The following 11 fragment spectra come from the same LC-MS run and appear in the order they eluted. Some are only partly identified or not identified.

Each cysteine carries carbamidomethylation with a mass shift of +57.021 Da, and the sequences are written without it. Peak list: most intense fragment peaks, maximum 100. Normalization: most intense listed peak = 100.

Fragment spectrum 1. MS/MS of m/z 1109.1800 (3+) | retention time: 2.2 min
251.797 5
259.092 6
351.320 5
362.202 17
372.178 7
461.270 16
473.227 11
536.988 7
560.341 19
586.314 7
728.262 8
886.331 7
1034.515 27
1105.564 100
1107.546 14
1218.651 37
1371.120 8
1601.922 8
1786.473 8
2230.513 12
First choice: TLEEIGLDWHTNDDMSSYIADEMVVVSQK (prob. 0.90)
Formula: C143H221N35O52S2
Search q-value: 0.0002
Observed mass: 3324.518 Da
Order taken from the database: T1-E4, G6-Y18, D21-V24, S27-K29
Peak assignments:
* 259.092 = internal-EE
* 362.202 = y3
* 372.178 = internal-LEE
* 461.270 = y4
* 473.227 = b4
* 560.341 = y5
* 586.314 = b5
* 1034.515 = y9
* 1105.564 = y10
* 1218.651 = y11

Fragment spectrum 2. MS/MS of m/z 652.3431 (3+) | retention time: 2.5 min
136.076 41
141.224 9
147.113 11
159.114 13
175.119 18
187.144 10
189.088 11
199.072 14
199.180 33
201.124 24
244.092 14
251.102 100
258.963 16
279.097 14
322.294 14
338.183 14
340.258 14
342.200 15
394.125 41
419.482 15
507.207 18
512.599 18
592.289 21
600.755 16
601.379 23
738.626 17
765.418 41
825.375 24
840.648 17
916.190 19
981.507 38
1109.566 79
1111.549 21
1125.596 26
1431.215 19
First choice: DYDLLLIGASESNLLYR (prob. 0.99)
Formula: C88H139N21O29
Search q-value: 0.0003
Species: Helicobacter pylori
Observed mass: 1954.007 Da
Order taken from the database: D1-Y2, G8-A9, S10-E11, S12-L15
Peak assignments:
* 136.076 = imm(Y)
* 175.119 = y1
* 251.102 = a2
* 279.097 = b2
* 338.183 = y2
* 340.258 = internal-LLL
* 342.200 = internal-DLL
* 394.125 = b3
* 507.207 = b4
* 765.418 = y6
* 981.507 = y8
* 1109.566 = y10

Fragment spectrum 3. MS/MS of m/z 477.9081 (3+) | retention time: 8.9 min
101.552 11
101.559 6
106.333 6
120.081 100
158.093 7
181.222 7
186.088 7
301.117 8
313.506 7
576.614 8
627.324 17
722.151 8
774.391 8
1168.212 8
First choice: NADIMLFSAFFR (prob. 0.90)
Formula: C67H98N16O17S
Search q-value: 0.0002
Observed mass: 1430.702 Da
Order taken from the database: N1-A2, I4-L6, S8-R12
Peak assignments:
* 120.081 = imm(F)
* 158.093 = a2
* 186.088 = b2
* 301.117 = b3
* 627.324 = y5
* 774.391 = y6

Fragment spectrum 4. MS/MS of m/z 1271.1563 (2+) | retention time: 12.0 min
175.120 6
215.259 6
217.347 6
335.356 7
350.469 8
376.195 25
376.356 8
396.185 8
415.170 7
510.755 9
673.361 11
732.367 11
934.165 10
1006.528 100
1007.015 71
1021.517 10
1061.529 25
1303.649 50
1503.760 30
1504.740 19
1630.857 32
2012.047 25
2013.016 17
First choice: SLLESPPSNISLLESLENEISNR (prob. 0.90)
Formula: C108H181N29O41
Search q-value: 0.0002
Observed mass: 2540.298 Da
Order taken from the database: S1-S5, P6-I10, S11-L12, L13-E14, S15-E17, N18-I20, S21-N22
Peak assignments:
* 175.120 = y1
* 376.195 = y3
* 732.367 = y6
* 1006.528 = y18 2+
* 1021.517 = b10-NH3
* 1061.529 = y9
* 1303.649 = y11
* 1503.760 = y13
* 2012.047 = y18

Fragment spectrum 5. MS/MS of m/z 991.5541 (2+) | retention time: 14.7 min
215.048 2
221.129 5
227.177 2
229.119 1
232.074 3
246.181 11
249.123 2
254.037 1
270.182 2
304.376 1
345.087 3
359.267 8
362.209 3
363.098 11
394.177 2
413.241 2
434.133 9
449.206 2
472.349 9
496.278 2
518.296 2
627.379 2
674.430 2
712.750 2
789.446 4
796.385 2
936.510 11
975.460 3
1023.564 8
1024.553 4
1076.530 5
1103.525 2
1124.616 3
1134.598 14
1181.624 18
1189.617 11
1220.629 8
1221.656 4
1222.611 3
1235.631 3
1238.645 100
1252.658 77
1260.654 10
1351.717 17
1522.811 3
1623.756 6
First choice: TFIVGLVPFVIGNETTFK (prob. 0.90)
Formula: C96H148N20O25
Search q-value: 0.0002
Species: Helicobacter pylori
Observed mass: 1981.094 Da
Order taken from the database: T1-F2, V4-G5, P8-I11, G12-E14, T15-K18
Peak assignments:
* 221.129 = a2
* 249.123 = b2
* 270.182 = internal-IVG
* 362.209 = b3
* 496.278 = y4
* 518.296 = b5
* 796.385 = y7
* 1235.631 = y11-NH3
* 1252.658 = y11
* 1351.717 = y12
Probable second peptide in the scan: LLGETLGYDNIACSDIGGTSFDMALIVK (3+), giving b2 227.177, y2 246.181, y3 359.267, b4 413.241, y4 472.349, y6 674.430, b10 1076.530, y11 1181.624, b11 1189.617, y12 1238.645, b12 1260.654

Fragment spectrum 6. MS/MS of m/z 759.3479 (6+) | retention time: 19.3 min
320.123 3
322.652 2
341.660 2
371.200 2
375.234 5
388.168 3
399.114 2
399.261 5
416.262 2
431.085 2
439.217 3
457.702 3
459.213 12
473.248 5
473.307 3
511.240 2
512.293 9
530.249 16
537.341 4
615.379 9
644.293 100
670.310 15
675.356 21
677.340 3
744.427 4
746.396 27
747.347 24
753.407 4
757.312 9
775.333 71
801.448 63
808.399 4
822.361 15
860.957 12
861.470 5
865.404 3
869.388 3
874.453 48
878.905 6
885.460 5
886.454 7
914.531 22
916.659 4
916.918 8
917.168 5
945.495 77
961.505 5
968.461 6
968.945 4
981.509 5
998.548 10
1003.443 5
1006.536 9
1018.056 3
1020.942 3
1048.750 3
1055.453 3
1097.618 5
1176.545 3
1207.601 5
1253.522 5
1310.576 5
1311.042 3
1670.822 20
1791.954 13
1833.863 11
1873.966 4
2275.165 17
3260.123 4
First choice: RMGNANMIDSMIHDGLWDAFNDYHMGITADNVAQAYHISR (prob. 0.90)
Formula: C195H292N58O61S4
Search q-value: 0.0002
Observed mass: 4550.044 Da
Order taken from the database: R1-N4, I8-D9, S10-G15, W17-V32, I38-R40
Peak assignments:
* 322.652 = b6 2+
* 375.234 = y3
* 388.168 = b7 2+
* 459.213 = b4
* 473.248 = y8 2+
* 512.293 = y4
* 530.249 = b5
* 644.293 = b6
* 675.356 = y5
* 746.396 = y6
* 775.333 = b7
* 822.361 = b15 2+
* 874.453 = y7
* 878.905 = b16 2+
* 945.495 = y8
* 1003.443 = b9
* 1020.942 = b18-NH3 2+

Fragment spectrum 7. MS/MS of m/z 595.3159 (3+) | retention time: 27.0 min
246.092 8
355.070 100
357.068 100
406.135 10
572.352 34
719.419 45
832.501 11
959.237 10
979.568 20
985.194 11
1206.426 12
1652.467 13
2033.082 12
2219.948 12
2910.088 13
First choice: MNVANFQFLFNLGLR (prob. 0.70); VNMANFQFLFNLGLR (prob. 0.15)
Another sequence also explains some of the peaks.
Observed mass: 1782.926 Da
Peak assignments under the best match:
* 246.092 = b2
* 572.352 = y5
* 719.419 = y6
* 832.501 = y7
* 979.568 = y8

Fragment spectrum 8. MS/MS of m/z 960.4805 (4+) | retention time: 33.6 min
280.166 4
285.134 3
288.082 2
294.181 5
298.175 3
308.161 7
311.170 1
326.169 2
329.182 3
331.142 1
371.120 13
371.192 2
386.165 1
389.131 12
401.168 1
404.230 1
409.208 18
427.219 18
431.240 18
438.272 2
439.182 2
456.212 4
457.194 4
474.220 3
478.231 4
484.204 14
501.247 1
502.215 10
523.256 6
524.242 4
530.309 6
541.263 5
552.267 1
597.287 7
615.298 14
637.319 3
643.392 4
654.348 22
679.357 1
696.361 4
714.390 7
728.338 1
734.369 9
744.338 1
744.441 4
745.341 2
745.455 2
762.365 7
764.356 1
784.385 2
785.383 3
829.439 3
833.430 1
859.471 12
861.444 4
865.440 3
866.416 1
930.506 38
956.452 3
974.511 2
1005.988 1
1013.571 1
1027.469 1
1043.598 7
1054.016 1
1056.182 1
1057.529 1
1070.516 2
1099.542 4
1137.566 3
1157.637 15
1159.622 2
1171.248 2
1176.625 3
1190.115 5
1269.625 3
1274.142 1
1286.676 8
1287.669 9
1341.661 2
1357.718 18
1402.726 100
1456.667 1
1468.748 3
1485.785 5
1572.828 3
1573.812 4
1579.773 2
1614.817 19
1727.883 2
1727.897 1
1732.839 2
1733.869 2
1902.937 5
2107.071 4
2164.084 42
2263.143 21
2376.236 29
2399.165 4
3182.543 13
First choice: ETVTNLNNSIAHFGTQEQQIQQAENIADTLVHFK (prob. 0.90)
Formula: C166H260N48O57
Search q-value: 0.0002
Species: Helicobacter pylori
Observed mass: 3837.893 Da
Order taken from the database: E1-Q21, F33-K34
Peak assignments:
* 294.181 = y2
* 311.170 = internal-TNL-H2O
* 329.182 = internal-TNL
* 386.165 = internal-QEQ
* 431.240 = y3
* 530.309 = y4
* 643.392 = y5
* 679.357 = y12 2+
* 734.369 = y13-H2O 2+
* 744.441 = y6
* 859.471 = y7
* 930.506 = y8
* 1043.598 = y9
* 1157.637 = y10
* 1269.625 = y11-NH3
* 1286.676 = y11
* 1287.669 = y11 iso1
* 1341.661 = b24 2+
* 1357.718 = y12
* 1468.748 = y13-NH3
* 1485.785 = y13
Probable second peptide in the scan: DGDTILVGGFGLCGIPEYAIDYIYKK (3+), giving b3 288.082, b4 389.131, y3 438.272, b5 502.215, b6 615.298, y8 1013.571, y9 1176.625, y11 1402.726, y13 1572.828, y18 2107.071, y19 2164.084, y20 2263.143, y21 2376.236

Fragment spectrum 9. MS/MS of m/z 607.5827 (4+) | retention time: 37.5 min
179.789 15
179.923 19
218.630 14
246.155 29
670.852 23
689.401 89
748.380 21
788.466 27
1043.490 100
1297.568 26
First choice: GIKLNYVEAVALISAHIMEEAR (prob. 0.90)
Formula: C108H179N29O32S
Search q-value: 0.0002
Species: Helicobacter pylori
Observed mass: 2426.302 Da
Order taken from the database: G1-Y6, E8-V10, A11-I13, S14-E20, A21-R22
Peak assignments:
* 246.155 = y2
* 670.852 = y12 2+
* 689.401 = b6
* 788.466 = b7
* 1043.490 = y9

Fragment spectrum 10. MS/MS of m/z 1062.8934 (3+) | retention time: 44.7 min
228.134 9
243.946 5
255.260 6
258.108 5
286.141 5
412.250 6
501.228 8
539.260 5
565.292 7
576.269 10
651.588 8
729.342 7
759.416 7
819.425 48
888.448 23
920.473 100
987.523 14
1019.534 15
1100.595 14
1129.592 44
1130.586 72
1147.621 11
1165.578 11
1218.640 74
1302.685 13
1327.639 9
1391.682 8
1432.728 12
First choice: ALFEDIQAVIAEQLNVDVAQVTPEAEFVK (prob. 0.90)
Formula: C144H228N34O47
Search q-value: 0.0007
Species: Helicobacter pylori
Observed mass: 3185.658 Da
Order taken from the database: A1-D5, I6-A8, A11-V16, D17-V18, P23-K29
Peak assignments:
* 228.134 = internal-LN
* 258.108 = internal-EQ
* 286.141 = internal-DVA
* 565.292 = y10-H2O 2+
* 576.269 = b5
* 819.425 = y7
* 888.448 = b8
* 920.473 = y8
* 987.523 = b9
* 1019.534 = y9
* 1100.595 = b10
* 1129.592 = y10-H2O
* 1130.586 = y10-NH3
* 1147.621 = y10
* 1218.640 = y11
* 1432.728 = y13

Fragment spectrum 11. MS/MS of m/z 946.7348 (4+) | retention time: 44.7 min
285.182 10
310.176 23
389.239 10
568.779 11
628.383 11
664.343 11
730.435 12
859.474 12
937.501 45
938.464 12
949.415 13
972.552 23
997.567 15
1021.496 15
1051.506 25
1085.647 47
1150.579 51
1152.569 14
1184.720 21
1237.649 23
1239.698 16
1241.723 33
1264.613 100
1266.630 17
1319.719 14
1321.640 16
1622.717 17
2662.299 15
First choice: DLNSEHIEIVNPEMPLATINEDAQLNFSLIIYK (prob. 0.60)
Observed mass: 3782.910 Da
Peak assignments:
* 310.176 = y2
* 997.567 = y8
* 1051.506 = b9
* 1150.579 = b10
* 1264.613 = b11

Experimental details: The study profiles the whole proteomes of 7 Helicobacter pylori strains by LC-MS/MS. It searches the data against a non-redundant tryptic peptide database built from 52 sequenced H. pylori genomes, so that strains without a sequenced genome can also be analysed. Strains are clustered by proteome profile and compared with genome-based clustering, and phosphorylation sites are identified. Sample details: organism: Helicobacter pylori. The sample was digested using trypsin.